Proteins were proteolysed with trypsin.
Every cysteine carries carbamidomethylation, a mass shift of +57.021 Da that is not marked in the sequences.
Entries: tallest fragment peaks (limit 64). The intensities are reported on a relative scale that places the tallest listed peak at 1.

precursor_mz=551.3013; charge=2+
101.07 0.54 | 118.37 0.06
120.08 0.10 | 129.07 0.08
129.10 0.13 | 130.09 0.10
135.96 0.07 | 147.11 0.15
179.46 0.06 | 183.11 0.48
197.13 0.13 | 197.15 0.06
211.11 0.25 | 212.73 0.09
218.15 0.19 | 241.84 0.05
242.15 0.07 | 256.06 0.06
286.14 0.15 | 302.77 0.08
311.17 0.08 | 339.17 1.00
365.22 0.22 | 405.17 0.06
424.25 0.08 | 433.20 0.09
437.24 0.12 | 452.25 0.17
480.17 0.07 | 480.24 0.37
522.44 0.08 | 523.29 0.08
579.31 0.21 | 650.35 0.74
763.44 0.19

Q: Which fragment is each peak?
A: 147.11 -> y1+, 218.15 -> y2+, 365.22 -> y3+, 480.24 -> y4+, 579.31 -> y5+, 650.35 -> y6+, 763.44 -> y7+, 211.11 -> b2+, 339.17 -> b3+, 452.25 -> b4+, 129.10 -> y1-H2O+, 130.09 -> y1-NH3+, 437.24 -> y8-H2O++, 183.11 -> a2+, 311.17 -> a3+, 424.25 -> a4+, 242.15 -> internal QI, 286.14 -> internal AVD, 101.07 -> immonium Q, 120.08 -> immonium F

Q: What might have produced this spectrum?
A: (pyro)-QVQIAVDFAK [99%]

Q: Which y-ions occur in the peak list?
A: y1, y2, y3, y4, y5, y6 and y7.

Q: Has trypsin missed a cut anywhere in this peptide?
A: No.

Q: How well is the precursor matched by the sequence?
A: The deviation from the calculated m/z of 551.3006 is +1.3 ppm.